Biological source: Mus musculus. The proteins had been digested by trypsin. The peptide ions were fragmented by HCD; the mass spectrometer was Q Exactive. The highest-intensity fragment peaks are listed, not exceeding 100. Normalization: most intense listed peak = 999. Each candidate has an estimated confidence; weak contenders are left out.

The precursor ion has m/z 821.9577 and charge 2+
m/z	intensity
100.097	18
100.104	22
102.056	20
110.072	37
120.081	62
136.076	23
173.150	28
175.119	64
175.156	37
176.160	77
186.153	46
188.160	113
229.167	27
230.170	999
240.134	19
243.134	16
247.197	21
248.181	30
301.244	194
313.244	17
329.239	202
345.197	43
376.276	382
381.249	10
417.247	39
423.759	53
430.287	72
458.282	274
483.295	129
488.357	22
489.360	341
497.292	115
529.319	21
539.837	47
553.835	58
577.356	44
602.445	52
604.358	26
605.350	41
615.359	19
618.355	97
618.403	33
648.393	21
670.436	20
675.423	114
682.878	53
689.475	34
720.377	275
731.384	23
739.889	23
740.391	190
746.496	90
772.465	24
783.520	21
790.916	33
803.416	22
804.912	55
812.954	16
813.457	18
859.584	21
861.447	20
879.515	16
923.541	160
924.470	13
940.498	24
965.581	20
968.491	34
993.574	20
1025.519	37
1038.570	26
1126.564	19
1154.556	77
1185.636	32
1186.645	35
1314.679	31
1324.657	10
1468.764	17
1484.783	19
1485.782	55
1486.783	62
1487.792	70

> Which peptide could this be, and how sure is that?
[+229.1629]-VEFDTFGELK[+229.1629]
Chance of being right: 99%

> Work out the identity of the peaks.
230.170 tag ion | 376.276 y1 | 489.360 y2 | 720.377 b4 | 458.282 b2 | 329.239 b1 | 301.244 a1 | 923.541 y6 | 675.423 y4 | 1154.556 b8 | 430.287 a2 | 120.081 immonium F | 577.356 a3 | 605.350 b3 | 1025.519 b7 | 1186.645 y8 13C | 968.491 b6 | 618.403 y3 | 1185.636 y8 | 1314.679 y9 | 1038.570 y7 | 940.498 a6 | 803.416 b5-H2O | 102.056 immonium E | 1126.564 a8 | 813.457 precursor-H2O++ 13C | 243.134 EL internal | 812.954 precursor-H2O++

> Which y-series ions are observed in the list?
y1, y2, y3, y4, y6, y7, y8 and y9.

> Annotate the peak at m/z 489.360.
m/z 489.360 is assigned as y2, that is, the last 2 residues (LK), charge 1+.

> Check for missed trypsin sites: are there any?
Zero.